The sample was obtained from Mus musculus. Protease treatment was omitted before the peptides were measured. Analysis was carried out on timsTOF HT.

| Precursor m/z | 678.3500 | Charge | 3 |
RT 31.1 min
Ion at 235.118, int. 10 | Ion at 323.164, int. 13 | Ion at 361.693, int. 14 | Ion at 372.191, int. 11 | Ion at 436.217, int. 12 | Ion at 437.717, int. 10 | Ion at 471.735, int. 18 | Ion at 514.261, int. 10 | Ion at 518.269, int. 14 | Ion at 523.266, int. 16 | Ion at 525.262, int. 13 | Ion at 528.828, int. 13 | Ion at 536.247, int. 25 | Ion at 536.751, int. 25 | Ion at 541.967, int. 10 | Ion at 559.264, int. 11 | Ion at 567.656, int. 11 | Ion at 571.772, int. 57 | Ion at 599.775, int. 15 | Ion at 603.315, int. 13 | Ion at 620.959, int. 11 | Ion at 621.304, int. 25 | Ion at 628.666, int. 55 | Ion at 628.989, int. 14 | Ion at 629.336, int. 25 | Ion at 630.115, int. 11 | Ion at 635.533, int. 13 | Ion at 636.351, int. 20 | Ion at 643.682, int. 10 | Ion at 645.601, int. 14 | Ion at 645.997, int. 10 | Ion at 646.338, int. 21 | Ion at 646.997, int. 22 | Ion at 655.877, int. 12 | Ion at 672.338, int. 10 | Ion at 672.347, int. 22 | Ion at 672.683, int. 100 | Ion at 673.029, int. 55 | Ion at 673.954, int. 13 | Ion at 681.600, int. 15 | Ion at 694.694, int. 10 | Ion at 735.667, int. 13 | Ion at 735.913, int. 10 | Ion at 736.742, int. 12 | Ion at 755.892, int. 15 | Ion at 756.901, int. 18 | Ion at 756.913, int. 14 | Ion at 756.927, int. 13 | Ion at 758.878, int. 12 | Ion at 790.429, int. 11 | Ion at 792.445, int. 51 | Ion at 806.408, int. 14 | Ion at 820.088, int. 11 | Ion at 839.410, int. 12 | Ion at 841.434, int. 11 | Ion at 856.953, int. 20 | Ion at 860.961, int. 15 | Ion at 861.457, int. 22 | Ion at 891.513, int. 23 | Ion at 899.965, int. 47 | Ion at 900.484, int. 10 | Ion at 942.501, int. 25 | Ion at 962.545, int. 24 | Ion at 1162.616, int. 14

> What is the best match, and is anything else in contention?
PHSPVHSEAEAVLRPLYM (near certain)

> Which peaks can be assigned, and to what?
235.12 = b2, 518.27 = b5, 523.27 = y4, 536.25 = b10(2+), 536.75 = b10(2+)+i, 571.77 = b11(2+), 621.30 = b12(2+), 646.00 = y17(3+), 646.34 = y11(2+), 672.35 = prec-H2O(3+), 672.68 = prec-NH3(3+), 755.89 = b14(2+), 792.45 = y6, 860.96 = b16(2+), 861.46 = b16(2+)+i, 891.51 = y7, 899.97 = y16(2+), 942.50 = b17(2+), 962.55 = y8, 1162.62 = y10